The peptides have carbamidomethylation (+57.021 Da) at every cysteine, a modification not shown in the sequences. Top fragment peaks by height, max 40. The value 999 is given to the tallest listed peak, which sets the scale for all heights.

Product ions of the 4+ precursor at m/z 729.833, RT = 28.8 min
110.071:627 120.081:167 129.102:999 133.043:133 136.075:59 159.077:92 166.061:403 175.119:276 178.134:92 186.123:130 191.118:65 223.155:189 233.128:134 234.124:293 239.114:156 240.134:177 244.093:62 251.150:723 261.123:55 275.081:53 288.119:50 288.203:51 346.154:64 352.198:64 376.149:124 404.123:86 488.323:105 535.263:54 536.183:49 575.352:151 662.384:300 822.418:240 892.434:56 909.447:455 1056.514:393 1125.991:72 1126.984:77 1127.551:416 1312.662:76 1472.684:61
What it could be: {"IHTGEKPYDCNECGKAFSCSSSLIR": "secure, 99%"}
Modified residues: only the fixed ones
Calculated monoisotopic mass: 2915.3000 Da
Matched intensity: 71%
Backbone bonds with an ion: 13 of 24
Neutral mass: 2915.303 Da
Order taken from the database: I1-H2, G4-K6, P7-C13, G14-K15, S22-L23
Peak annotations: y1 175.119; y2 288.203; y4 488.323; y5 575.352; y6 662.384; y7 822.418; y8 909.447; y9 1056.514; y10 1127.551; y12 1312.662; y19 2+ 1125.991; b2 251.150; b3 352.198; a2 223.155; internal-TG 159.077; internal-GK 186.123; internal-PY-CO 233.128; internal-HT 239.114; internal-NE 244.093; internal-PY 261.123; internal-CN 275.081; internal-TGE 288.119; internal-CGK 346.154; internal-PYD 376.149; internal-CNE 404.123; internal-PYDC 536.183; immonium H 110.071; immonium F 120.081; immonium C(cam) 133.043; immonium Y 136.075

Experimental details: The sample: run type: standard. Ions fragmented via HCD. Source: synthetic peptides.